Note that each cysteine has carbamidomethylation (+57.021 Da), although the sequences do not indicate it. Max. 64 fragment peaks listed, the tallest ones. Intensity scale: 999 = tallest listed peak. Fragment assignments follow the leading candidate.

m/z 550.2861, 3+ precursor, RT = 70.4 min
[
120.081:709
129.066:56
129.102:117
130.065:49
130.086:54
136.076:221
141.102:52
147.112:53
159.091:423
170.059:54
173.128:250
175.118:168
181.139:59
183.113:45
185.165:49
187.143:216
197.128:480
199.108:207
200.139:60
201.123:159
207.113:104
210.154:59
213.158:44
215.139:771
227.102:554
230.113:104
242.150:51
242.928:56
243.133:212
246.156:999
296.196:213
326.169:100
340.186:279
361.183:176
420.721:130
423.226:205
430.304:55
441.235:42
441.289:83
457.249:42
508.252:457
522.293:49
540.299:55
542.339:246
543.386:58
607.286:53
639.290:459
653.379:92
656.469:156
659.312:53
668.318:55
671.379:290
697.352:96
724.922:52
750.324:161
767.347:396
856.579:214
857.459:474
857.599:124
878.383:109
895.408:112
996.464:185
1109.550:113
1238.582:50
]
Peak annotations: y1 (175.118), y2 (246.156), y3 (361.183), y4 (508.252), y5 (639.290), y6 (767.347), y7 (895.408), y8 (996.464), y9 (1109.550), y10 (1238.582), y11^2 (668.318), b2 (215.139), b5 (540.299), b6 (653.379), y6-17 (750.324), y7-17 (878.383), y11-18^2 (659.312), b2-18 (197.128), b3-18 (296.196), b5-18 (522.293), a2 (187.143), internal-TV-28 (173.128), internal-TV-18 (183.113), internal-PE-28 (199.108), internal-TV (201.123), internal-PE (227.102), internal-TQ (230.113), internal-EL (243.133), internal-VPE (326.169), internal-PEL (340.186), internal-PELT (441.235), internal-PELTQQ (697.352), imm(F) (120.081)
Putative peptide: LTVPELTQQMFDAR
Conf.: very strong, 99%
Next best: -
Modified residues: none
Formula: C72H117N19O23S
Monoisotopic mass: 1647.8290 Da
Explained intensity: 68%
Cleavages seen: 12 of 13
Source protein: Tubulin beta-6 chain (TUBB6, Q9BUF5)
Residues: 284-297
Organism: Homo sapiens
Order taken from the database: L1-T2

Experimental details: This one is from Homo sapiens. Fragmented using HCD.